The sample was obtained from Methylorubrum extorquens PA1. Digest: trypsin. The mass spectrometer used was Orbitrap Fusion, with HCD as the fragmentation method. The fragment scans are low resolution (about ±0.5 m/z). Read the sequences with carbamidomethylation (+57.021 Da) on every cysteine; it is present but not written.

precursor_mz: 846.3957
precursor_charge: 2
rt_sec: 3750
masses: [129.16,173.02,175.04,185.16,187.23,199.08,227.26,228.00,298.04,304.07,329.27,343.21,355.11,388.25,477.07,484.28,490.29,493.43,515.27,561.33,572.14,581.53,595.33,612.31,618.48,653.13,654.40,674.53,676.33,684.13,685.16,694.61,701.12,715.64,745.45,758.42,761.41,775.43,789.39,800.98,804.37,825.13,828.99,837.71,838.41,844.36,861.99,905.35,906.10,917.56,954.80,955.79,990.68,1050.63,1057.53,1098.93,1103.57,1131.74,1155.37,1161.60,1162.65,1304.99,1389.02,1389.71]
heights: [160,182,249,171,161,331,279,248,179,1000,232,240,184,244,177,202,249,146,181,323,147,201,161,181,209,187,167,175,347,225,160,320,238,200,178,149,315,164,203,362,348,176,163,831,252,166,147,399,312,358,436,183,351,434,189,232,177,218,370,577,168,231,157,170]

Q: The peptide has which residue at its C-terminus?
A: Arginine (R)

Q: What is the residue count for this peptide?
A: 14 residues long.

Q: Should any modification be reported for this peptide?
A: Modifications to report: none.

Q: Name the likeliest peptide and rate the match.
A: NCLSNWLKDAADER [confident, 98%]

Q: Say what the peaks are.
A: 175.04 -> y1 | 304.07 -> y2 | 490.29 -> y4 | 561.33 -> y5 | 676.33 -> y6 | 804.37 -> y7 | 917.56 -> y8 | 1103.57 -> y9 | 653.13 -> y11²⁺ | 789.39 -> y13²⁺ | 388.25 -> b3 | 775.43 -> b6 | 758.42 -> b6-NH3 | 837.71 -> p-H2O²⁺

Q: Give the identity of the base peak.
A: m/z 304.07 represents y2, namely the last 2 residues (ER), charge 1+.

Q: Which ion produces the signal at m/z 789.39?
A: m/z 789.39 is identified as y13²⁺, representing the last 13 residues (CLSNWLKDAADER), charge 2+.

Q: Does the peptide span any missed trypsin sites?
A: The peptide has 1, after K8.

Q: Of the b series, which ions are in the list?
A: b3 and b6.